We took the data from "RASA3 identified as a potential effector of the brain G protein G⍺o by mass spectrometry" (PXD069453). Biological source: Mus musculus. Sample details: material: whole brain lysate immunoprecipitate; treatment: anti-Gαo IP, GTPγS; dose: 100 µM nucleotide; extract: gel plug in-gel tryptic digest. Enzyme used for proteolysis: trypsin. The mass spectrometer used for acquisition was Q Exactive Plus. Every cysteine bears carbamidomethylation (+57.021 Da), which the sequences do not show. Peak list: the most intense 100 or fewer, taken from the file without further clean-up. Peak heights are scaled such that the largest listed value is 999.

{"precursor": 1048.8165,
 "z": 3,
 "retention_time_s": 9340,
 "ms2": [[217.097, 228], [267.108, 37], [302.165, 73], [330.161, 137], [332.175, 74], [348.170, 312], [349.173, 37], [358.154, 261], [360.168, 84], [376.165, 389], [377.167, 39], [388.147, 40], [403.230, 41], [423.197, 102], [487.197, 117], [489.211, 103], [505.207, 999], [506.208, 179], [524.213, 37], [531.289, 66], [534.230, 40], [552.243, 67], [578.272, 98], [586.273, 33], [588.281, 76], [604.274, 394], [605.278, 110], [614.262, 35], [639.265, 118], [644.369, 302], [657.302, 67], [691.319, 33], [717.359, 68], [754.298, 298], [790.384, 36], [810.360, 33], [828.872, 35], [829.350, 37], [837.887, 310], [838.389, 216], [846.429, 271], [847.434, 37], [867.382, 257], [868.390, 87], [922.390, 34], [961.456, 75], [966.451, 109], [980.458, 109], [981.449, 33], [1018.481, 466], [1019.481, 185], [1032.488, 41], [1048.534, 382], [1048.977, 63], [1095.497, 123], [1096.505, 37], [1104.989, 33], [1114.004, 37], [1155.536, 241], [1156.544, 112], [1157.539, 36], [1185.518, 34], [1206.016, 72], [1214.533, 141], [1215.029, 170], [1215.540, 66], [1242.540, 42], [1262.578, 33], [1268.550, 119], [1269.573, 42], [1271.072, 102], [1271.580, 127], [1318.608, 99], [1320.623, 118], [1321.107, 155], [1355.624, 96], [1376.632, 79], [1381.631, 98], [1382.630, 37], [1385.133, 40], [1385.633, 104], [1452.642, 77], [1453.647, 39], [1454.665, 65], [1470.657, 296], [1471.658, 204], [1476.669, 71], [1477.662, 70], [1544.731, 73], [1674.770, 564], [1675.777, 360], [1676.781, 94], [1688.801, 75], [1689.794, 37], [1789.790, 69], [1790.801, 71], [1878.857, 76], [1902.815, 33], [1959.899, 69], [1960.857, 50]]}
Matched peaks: 403.23 y3 +LDR, 531.29 y4 +Q, 644.37 y5 +L, 846.43 y7 +SD, 961.46 y8 +D, 1018.48 y9 +G, 1155.54 y10 +H, 578.27 y10 2+, 1318.61 y11 +Y, 1476.67 y13 +GT, 1674.77 y15 +PT, 837.89 y15 2+, 1789.79 y16 +D, 1959.90 y18 +GI, 980.46 y18 2+, 1214.53 y22 2+, 1271.07 y23 2+ +I, 1385.13 y25 2+ +EV, 376.17 b2 +[+42.0106]-FW, 505.21 b3 +E, 604.27 b4 +V, 717.36 b5 +I, 1185.52 b9, 1242.54 b10 +G, 1355.62 b11 +I, 1470.66 b12 +D, 1104.99 y20-NH3 2+, 1206.02 y22-NH3 2+, 358.15 b2-H2O, 487.20 b3-H2O, 1452.64 b12-H2O, 348.17 a2, 267.11 int(EH), 423.20 int(HGID), 657.30 int(PTGTYH), 349.17 a2 iso1, 377.17 b2 iso1, 506.21 b3 iso1, 605.28 b4 iso1, 838.39 y15 2+ iso1, 847.43 y7 iso1, 1019.48 y9 iso1, 1156.54 y10 iso1, 1157.54 y10 iso2, 1215.03 y22 2+ iso1, 1215.54 y22 2+ iso2, 1271.58 y23 2+ iso1, 1385.63 y25 2+ iso1, 1453.65 b12-H2O iso1, 1471.66 b12 iso1, 1477.66 y13 iso1, 1675.78 y15 iso1, 1676.78 y15 iso2, 1790.80 y16 iso1
Proposed sequence: [+42.0106]-FWEVISDEHGIDPTGTYHGDSDLQLDR (prob. 85%)
Chemical formula: C138H198N36O49
Theoretical neutral mass: 3143.4108 Da
Mass error: +5.3 ppm
Matched intensity: 69%
Backbone bonds with an ion: 17 of 26
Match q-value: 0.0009
Taxon: Mus musculus
Neutral mass: 3143.428 Da
Residues whose order the peaks leave open: F1-W2, S6-H9, P13-T14, G15-T16, S21-D22, L25-R27